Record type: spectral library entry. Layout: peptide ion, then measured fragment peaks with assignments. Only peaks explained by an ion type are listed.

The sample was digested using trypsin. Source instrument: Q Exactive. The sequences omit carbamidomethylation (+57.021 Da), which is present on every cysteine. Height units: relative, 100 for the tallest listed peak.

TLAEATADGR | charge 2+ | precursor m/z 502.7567
[790.368, 58] y8
[719.334, 19] y7
[701.323, 3] y7-H2O
[590.292, 29] y6
[519.254, 9] y5
[418.206, 5] y4
[401.180, 2] y4-NH3
[347.169, 3] y3
[330.142, 2] y3-NH3
[286.178, 4] b3
[272.127, 3] AEA internal
[232.141, 45] y2
[215.140, 26] b2
[215.115, 3] y2-NH3
[201.087, 10] AE internal
[197.129, 3] b2-H2O
[187.145, 100] a2
[185.129, 3] LA internal
[175.120, 8] y1
[173.093, 10] AT internal
[158.093, 7] y1-NH3
[157.134, 2] LA-CO internal
[155.082, 3] AT-H2O internal
[102.055, 3] imm. E
Certainty: very high

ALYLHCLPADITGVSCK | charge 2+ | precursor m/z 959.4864
[1160.608, 11] y11
[1047.518, 27] y10
[758.360, 15] b6
[651.316, 10] y6
[598.341, 7] b5
[550.265, 14] y5
[411.183, 10] LHC internal
[394.176, 37] y3
[348.195, 58] b3
[307.143, 38] y2
[298.098, 14] HC internal
[284.125, 29] PAD internal
[215.139, 11] IT internal
[185.129, 21] b2
[157.134, 11] a2
[147.113, 29] y1
[136.076, 100] imm. Y
[130.087, 19] y1-NH3
[129.103, 39] y1-H2O
[110.072, 61] imm. H
Certainty: very high

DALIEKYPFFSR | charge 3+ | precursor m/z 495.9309
[1073.536, 7] y8
[944.501, 12] y7
[816.406, 36] y6
[653.344, 100] y5
[636.321, 6] y5-NH3
[556.289, 17] y4
[534.291, 7] IEKY internal
[421.210, 9] EKY internal
[409.221, 17] y3
[403.197, 5] EKY-H2O internal
[392.196, 9] y3-NH3
[300.156, 11] b3
[262.151, 6] y2
[258.145, 5] EK internal
[245.128, 18] y2-NH3
[243.135, 5] IE internal
[240.135, 29] EK-H2O internal
[227.176, 4] LI internal
[215.140, 6] IE-CO internal
[199.181, 18] LI-CO internal
[187.072, 27] b2
[175.120, 20] y1
[159.077, 47] a2
[158.093, 6] y1-NH3
[136.076, 20] imm. Y
[120.081, 18] imm. F
Certainty: very high

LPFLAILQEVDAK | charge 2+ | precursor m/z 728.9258
[1246.703, 34] y11
[1099.637, 55] y10
[986.551, 78] y9
[915.512, 41] y8
[802.432, 64] y7
[689.346, 22] y6
[672.319, 11] y6-NH3
[655.421, 12] b6
[627.423, 7] a6
[561.289, 22] y5
[542.334, 31] b5
[514.340, 14] a5
[472.203, 8] QEVD internal
[471.297, 15] b4
[443.302, 10] a4
[432.245, 22] y4
[429.250, 55] PFLA internal
[371.193, 18] LQE internal
[358.213, 83] b3
[357.176, 7] QEV internal
[333.176, 26] y3
[332.197, 18] FLA internal
[298.212, 14] LAI internal
[261.160, 18] FL internal
[258.108, 11] QE internal
[245.129, 100] PF internal
[242.150, 19] LQ internal
[233.165, 17] FL-CO internal
[218.151, 40] y2
[217.134, 78] PF-CO internal
[211.144, 57] b2
[200.139, 13] y2-H2O
[185.129, 12] LA internal
[183.149, 42] a2
[147.113, 23] y1
[130.086, 12] y1-NH3
[129.102, 22] y1-H2O
[120.081, 63] imm. F
Certainty: very high